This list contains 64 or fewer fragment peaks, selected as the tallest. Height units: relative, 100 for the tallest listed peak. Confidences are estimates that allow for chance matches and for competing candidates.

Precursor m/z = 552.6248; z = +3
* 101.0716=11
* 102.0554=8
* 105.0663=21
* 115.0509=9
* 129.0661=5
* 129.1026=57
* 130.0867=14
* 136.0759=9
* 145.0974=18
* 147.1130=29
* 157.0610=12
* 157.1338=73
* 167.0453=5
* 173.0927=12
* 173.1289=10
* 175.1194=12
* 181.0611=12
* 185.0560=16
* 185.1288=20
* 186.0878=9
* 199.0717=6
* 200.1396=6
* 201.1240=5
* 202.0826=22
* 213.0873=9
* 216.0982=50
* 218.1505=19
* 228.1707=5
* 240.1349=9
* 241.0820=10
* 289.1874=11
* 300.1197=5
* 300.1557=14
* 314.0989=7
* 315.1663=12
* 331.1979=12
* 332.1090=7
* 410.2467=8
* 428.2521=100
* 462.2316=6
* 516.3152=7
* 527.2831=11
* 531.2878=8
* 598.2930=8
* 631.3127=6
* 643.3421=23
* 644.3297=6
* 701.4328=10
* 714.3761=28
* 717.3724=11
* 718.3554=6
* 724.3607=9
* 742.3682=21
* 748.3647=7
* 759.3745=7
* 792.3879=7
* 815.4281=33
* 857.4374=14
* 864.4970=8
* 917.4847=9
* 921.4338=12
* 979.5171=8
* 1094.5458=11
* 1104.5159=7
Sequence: SQVKPDSVTASQPPSK (prob. 0.99)
Share of listed intensity explained: 43%
Bonds covered: 9 of 15
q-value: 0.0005
Protein match: Msx2-interacting protein (SPEN, Q96T58)
Observed mass: 1654.853 Da
Interpreted peaks: 147.11: y1, 331.20: y3, 428.25: y4, 643.34: y6, 714.38: y7, 815.43: y8, 216.10: b2, 315.17: b3, 742.37: b7, 129.10: y1-18, 130.09: y1-17, 199.07: b2-17, 724.36: b7-18, 300.12: int. PDS, 101.07: Imm-Q

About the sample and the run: Organism of origin: Homo sapiens. Conditions of this sample: strain: HCT116 RAD21-mAID-mClover OsTIR1; material: chromatin-bound protein immunoprecipitate. The peptides result from digestion with trypsin. The peptides were measured on Q Exactive. Where isotope peaks gave a fragment's charge, it was converted to its singly charged m/z.